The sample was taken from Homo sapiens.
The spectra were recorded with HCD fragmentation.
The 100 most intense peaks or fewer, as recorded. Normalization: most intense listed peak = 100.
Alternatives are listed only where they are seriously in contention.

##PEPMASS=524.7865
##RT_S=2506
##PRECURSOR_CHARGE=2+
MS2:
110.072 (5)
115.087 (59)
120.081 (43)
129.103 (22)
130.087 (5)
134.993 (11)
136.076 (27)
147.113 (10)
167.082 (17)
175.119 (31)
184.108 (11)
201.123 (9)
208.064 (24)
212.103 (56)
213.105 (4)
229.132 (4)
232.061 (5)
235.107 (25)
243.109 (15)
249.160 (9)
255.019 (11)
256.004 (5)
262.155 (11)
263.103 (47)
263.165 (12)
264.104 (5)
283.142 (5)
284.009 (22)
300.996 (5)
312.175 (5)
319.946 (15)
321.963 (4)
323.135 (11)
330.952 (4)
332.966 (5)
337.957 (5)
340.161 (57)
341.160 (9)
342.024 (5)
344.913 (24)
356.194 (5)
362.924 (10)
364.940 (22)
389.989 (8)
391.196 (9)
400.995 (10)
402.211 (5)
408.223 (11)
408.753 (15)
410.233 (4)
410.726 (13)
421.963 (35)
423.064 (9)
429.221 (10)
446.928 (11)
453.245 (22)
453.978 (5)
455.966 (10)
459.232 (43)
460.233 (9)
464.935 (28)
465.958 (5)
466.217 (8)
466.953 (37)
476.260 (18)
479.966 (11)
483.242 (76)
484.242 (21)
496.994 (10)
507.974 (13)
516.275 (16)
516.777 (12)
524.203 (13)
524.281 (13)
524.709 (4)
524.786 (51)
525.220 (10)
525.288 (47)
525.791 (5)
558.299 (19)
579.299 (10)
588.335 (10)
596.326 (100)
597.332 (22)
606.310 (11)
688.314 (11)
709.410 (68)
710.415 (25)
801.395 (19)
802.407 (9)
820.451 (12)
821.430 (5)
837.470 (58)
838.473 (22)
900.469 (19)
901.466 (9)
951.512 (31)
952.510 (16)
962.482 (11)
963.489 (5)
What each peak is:
mz,ion
175.119,y1
312.175,y2
483.242,y4
596.326,y5
709.410,y6
837.470,y7
951.512,y8
476.260,y8^2+
212.103,b2
340.161,b3
453.245,b4
466.217,y4-NH3
579.299,y5-NH3
820.451,y7-NH3
410.726,y7-NH3^2+
323.135,b3-NH3
429.221,b8-NH3^2+
184.108,a2
516.275,p-NH3^2+
524.786,p^2+
356.194,int NQL
110.072,immonium H
213.105,b2 isotope
484.242,y4 isotope
516.777,p-NH3^2+ isotope
525.288,p^2+ isotope
525.791,p^2+ 2nd isotope
597.332,y5 isotope
710.415,y6 isotope
838.473,y7 isotope
952.510,y8 isotope
Possible identities:
  PNQLLGNHR (99%)
Molecular formula: C44H73N17O13 | Calculated monoisotopic mass: 1047.5574 Da | Error: +1.0 ppm | Bond coverage: 7 of 8 | Protein's organism: Homo sapiens | Order not shown by the fragments: G6-N7